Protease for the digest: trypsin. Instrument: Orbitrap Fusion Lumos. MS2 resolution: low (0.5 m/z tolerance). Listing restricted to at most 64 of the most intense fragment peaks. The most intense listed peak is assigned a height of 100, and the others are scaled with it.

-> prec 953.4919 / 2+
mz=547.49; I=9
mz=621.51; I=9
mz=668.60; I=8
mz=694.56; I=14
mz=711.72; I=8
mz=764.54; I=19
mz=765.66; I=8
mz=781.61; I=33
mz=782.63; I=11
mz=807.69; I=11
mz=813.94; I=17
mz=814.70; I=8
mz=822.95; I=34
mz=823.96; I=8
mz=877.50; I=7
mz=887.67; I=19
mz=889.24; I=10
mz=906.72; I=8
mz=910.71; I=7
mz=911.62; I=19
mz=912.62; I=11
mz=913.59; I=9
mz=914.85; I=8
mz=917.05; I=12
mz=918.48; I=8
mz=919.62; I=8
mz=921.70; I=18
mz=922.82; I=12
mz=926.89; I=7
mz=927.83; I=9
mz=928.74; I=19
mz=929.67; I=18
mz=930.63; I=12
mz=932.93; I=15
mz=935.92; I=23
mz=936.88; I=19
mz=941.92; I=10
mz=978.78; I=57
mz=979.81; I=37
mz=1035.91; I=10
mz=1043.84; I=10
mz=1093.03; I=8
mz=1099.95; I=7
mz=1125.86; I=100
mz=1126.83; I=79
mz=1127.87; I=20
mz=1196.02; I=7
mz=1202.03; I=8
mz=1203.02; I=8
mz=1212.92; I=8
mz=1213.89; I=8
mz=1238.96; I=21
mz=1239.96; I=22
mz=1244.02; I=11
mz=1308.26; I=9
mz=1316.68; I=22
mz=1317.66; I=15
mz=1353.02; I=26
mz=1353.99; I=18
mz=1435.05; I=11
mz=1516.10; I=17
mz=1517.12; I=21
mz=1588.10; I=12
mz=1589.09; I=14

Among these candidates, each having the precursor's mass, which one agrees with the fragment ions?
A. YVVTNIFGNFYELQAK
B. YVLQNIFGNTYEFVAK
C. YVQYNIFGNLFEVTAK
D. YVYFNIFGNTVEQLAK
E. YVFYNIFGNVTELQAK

Choose C, YVQYNIFGNLFEVTAK. Count of matched b and y ions: 0 for A, 2 for B, 15 for C, 0 for D and 0 for E.

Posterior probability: 0.99
Fragment ions: 547.49 -> y5, 694.56 -> y6, 807.69 -> y7, 921.70 -> y8, 978.78 -> y9, 1125.86 -> y10, 1238.96 -> y11, 1353.02 -> y12, 1516.10 -> y13, 668.60 -> b5, 781.61 -> b6, 928.74 -> b7, 1099.95 -> b9, 1212.92 -> b10, 1588.10 -> b13, 764.54 -> b6-17, 910.71 -> b7-18, 911.62 -> b7-17, 765.66 -> b6-17 13C, 782.63 -> b6 13C, 912.62 -> b7-17 13C, 922.82 -> y8 13C, 979.81 -> y9 13C, 1126.83 -> y10 13C, 1353.99 -> y12 13C, 1589.09 -> b13 13C